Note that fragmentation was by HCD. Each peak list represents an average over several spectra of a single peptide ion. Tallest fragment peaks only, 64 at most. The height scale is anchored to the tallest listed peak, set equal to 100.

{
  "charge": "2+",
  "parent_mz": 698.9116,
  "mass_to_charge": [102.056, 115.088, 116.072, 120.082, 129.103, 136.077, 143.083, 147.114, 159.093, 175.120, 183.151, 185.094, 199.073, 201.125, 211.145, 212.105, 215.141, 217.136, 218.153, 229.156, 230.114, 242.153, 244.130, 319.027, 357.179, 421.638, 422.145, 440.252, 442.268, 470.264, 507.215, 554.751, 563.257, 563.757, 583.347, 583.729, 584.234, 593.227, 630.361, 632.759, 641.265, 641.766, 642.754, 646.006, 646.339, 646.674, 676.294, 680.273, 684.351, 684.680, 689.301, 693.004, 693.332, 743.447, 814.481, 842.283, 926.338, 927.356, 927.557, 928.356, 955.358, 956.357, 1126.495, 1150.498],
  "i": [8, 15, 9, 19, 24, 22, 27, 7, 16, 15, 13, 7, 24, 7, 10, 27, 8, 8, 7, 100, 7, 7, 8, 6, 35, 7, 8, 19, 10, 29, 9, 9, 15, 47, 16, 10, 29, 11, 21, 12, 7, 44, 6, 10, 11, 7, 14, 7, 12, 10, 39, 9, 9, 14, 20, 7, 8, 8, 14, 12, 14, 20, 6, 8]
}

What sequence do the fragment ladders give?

Given a precursor m/z of 698.9116 and a charge of 2+, the neutral mass equals 1395.809 Da.

Stepping through the y ions from the C-terminus, beginning from water plus a proton (19.018):
y1 147.114: +128.096 = K
y2 218.153: +71.039 = A
y? 630.361: +412.208 = residues left unassigned
y? 743.447: +113.086 = L/I
y? 814.481: +71.034 = A
Gap from the last y ion to MH+: 582.33 = residues left unassigned

b ladder, starting at 1.007 for a proton, read from the N-terminus:
b? 143.083: +142.076 = tentatively A + A
b? 242.153: +99.070 = V
b? 357.179: +115.026 = D
b? 470.264: +113.085 = L/I
b? 583.347: +113.083 = L/I

Reading, N- to C-terminus: {142.076}VDLLAL{412.208}AK (unresolved stretches are given as masses). L is written for L/I.

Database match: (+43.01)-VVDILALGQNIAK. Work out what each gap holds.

- (+43.01)-V: calculated 142.074, observed 142.076
- GQNI: calculated 412.207, observed 412.208
Whole peptide: calculated 1395.809 Da, measured 1395.809.

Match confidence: almost certain
Explained peaks: 357.179: b3 | 470.264: b4 | 143.083: b1 | 129.103: y1-H2O | 630.361: y6 | 814.481: y8 | 583.347: b5 | 115.088: a1 | 743.447: y7 | 442.268: a4 | 147.114: y1 | 242.153: b2 | 201.125: y2-NH3 | 218.153: y2